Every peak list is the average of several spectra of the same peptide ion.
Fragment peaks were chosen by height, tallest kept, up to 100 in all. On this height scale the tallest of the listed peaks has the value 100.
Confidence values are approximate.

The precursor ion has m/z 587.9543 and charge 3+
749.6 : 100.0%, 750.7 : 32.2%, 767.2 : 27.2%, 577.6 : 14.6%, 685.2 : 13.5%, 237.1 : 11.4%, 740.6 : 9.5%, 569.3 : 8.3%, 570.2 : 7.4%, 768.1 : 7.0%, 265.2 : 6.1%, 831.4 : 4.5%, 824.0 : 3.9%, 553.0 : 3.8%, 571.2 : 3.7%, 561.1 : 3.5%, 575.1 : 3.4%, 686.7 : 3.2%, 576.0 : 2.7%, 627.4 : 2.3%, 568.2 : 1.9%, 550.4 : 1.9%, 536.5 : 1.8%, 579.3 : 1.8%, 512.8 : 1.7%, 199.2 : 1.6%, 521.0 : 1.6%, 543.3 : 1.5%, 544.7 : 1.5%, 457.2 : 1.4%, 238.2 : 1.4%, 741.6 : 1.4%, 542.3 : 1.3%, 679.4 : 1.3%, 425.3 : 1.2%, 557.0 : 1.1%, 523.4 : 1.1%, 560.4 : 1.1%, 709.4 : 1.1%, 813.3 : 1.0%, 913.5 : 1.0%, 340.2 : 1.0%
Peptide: TYEDVLQAYHTFFK
Reliability: firm
Source protein: Probable proline--tRNA ligase, mitochondrial (SPBC24C6.03, O74765) | Position in protein: 178-191 | Order not fixed by the main ion series: T1-Y2, L6-K14
Fragment matches:
577.6 → y9++
627.4 → y10++
685.2 → y11++
749.6 → y12++
265.2 → b2+
740.6 → y12-H2O++
237.1 → a2+

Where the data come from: Species sampled: Schizosaccharomyces pombe. The method of fragmentation was CID. Fragment masses are of low resolution, good to about 0.5 m/z.